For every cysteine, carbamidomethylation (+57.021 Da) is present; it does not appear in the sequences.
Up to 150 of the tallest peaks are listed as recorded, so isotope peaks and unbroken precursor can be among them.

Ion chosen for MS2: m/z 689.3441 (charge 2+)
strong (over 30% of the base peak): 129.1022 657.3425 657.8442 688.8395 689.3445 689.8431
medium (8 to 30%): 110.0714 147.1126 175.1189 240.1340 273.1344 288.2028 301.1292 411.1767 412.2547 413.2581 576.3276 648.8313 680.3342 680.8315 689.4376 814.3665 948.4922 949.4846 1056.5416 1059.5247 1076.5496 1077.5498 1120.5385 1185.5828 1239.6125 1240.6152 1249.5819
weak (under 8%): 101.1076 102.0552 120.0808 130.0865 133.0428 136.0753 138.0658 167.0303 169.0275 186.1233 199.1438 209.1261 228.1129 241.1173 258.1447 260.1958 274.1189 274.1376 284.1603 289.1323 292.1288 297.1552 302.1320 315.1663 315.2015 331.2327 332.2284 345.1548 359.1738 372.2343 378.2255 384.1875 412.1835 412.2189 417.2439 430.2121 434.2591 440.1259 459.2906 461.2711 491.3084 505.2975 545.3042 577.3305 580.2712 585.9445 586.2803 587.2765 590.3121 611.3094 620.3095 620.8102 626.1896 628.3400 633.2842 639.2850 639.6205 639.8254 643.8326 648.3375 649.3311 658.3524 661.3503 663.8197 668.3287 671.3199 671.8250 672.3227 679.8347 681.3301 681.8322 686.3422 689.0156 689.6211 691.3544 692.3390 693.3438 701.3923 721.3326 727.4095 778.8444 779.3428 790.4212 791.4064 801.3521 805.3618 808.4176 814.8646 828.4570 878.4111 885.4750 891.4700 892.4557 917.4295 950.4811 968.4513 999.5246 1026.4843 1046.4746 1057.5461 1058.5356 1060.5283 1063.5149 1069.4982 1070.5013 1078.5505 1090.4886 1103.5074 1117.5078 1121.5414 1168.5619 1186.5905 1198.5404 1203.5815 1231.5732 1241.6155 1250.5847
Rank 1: KEGNGTVM(ox)GAELR, 98%
Chemical formula: C55H96N18O21S
Precursor mass error: +1.3 ppm
Order not shown by the fragments: N4-G5, G9-A10
Annotation: 101.1076 a1; 102.0552 imm(E); 175.1189 y1; 240.1340 b2-H2O; 241.1173 b2-NH3; 258.1447 b2; 288.2028 y2; 297.1552 b3-H2O; 315.1663 b3; 417.2439 y3; 545.3042 y5; 587.2765 b6; 628.3400 y6-CH4SO; 657.3425 parent-CH4SO²⁺; 657.8442 parent-CH4SO²⁺ iso1; 658.3524 a7; 680.3342 parent-H2O²⁺; 680.8315 parent-NH3²⁺; 681.3301 parent-NH3²⁺ iso1; 681.8322 parent-NH3²⁺ iso2; 686.3422 b7; 689.3445 parent²⁺; 689.8431 parent²⁺ iso1; 692.3390 y6; 693.3438 y6 iso1; 727.4095 y7-CH4SO; 791.4064 y7; 828.4570 y8-CH4SO; 885.4750 y9-CH4SO; 892.4557 y8; 999.5246 y10-CH4SO; 1026.4843 b11-CH4SO; 1056.5416 y11-CH4SO; 1057.5461 y11-CH4SO iso1; 1063.5149 y10; 1090.4886 b11; 1103.5074 y11-NH3; 1120.5385 y11; 1121.5414 y11 iso1; 1185.5828 y12-CH4SO; 1186.5905 y12-CH4SO iso1; 1231.5732 y12-H2O; 1249.5819 y12; 1250.5847 y12 iso1

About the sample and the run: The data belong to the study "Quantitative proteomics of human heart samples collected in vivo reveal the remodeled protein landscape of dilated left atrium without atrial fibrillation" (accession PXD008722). The sample was obtained from Homo sapiens. Recorded for this sample: material: right atrium biopsy; clinical group: mitral valve regurgitation; fraction: 7. Cleavage enzyme: trypsin. MS instrument: Q Exactive | fragmentation: HCD.